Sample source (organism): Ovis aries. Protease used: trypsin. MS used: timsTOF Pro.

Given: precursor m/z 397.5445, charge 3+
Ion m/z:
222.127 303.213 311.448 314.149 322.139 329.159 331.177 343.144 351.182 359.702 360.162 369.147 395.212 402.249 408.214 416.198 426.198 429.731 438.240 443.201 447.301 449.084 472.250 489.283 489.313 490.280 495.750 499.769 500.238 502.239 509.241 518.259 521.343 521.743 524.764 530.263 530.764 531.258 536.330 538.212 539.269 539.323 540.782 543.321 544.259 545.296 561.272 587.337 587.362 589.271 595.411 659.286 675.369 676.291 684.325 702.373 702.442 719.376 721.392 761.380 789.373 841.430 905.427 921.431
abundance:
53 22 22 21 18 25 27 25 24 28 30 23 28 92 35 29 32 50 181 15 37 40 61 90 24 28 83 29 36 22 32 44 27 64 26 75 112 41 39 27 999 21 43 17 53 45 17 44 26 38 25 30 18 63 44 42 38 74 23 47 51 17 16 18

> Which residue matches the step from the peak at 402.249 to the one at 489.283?
For a gap of 87.034, the match is serine (S), with residue mass 87.032.

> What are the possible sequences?
1) LSDRTESLNR | 0.99

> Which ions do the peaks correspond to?
y6-H2O²⁺ at 351.182; y3 at 402.249; y7-NH3²⁺ at 429.731; y7²⁺ at 438.240; b4 at 472.250; y4 at 489.283; y8²⁺ at 495.750; b9-NH3²⁺ at 500.238; y9-H2O²⁺ at 530.263; y9-NH3²⁺ at 530.764; y9²⁺ at 539.269; b6-H2O at 684.325; y6 at 719.376; a7 at 761.380; b7 at 789.373

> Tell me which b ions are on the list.
b4 and b7.